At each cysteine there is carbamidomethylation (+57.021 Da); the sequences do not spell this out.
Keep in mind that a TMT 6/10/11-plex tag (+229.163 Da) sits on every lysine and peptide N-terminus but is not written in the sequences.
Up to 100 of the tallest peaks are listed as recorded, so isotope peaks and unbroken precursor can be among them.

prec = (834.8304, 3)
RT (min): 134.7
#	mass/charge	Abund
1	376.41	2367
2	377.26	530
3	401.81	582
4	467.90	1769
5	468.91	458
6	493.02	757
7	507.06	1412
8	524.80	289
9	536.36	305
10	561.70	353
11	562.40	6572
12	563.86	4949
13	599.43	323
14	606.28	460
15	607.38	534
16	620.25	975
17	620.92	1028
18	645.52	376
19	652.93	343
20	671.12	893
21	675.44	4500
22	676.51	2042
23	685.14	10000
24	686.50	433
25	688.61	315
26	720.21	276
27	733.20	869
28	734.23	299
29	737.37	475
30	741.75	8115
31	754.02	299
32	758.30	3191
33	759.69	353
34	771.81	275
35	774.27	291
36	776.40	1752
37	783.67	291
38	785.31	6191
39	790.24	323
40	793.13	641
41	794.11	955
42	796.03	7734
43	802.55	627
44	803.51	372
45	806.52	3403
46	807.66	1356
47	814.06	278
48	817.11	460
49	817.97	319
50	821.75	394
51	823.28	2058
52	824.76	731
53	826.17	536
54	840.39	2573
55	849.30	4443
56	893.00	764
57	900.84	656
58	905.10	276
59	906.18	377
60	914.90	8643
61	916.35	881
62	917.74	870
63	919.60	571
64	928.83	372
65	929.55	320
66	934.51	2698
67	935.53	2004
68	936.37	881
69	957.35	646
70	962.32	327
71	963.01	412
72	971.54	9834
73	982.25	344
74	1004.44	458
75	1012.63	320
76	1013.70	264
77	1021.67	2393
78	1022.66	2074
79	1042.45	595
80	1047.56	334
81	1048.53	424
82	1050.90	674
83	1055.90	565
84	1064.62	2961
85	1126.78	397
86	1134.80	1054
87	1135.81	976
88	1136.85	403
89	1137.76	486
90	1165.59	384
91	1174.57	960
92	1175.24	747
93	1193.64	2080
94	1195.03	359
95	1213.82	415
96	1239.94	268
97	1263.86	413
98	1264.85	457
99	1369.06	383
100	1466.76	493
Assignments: 376.41: y1, 562.40: y2, 675.44: y3, 806.52: y4, 934.51: y5, 467.90: y5^2+, 1021.67: y6, 1134.80: y7, 1263.86: y8, 688.61: b2, 401.81: b3^2+, 1012.63: b5, 507.06: b5^2+, 1126.78: b6, 563.86: b6^2+, 1239.94: b7, 620.25: b7^2+, 685.14: b8^2+, 741.75: b9^2+, 785.31: b10^2+, 849.30: b11^2+, 914.90: b12^2+, 971.54: b13^2+, 377.26: y1 13C, 676.51: y3 13C, 807.66: y4 13C, 935.53: y5 13C
Interpretation: TKNPLNLELSQMLWK
Estimated probability: 99%
Also possible: none
Formula: C106[13C]12H195N24[15N]3O29S | Precursor error: +1.8 ppm | Intensity explained: 61% | Bonds covered: 12 of 14 | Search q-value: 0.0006 | Protein match: HECT E3 ubiquitin ligase (PAPYR_11101, A0ABQ8U8Q8) | Protein's organism: Paratrimastix pyriformis | Neutral mass: 2501.469 Da

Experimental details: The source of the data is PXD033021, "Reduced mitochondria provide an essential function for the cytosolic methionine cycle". This one is from Paratrimastix pyriformis. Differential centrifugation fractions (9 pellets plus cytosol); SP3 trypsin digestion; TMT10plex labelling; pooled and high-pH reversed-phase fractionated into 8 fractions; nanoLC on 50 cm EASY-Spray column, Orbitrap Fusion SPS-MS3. Experimental condition: material: cells; tmt channels: differential centrifugation subcellular fractions (LOPIT). Protease: trypsin. The measurements used Orbitrap Fusion as the mass spectrometer and CID for fragmentation. Fragment masses are of low resolution, good to about 0.5 m/z.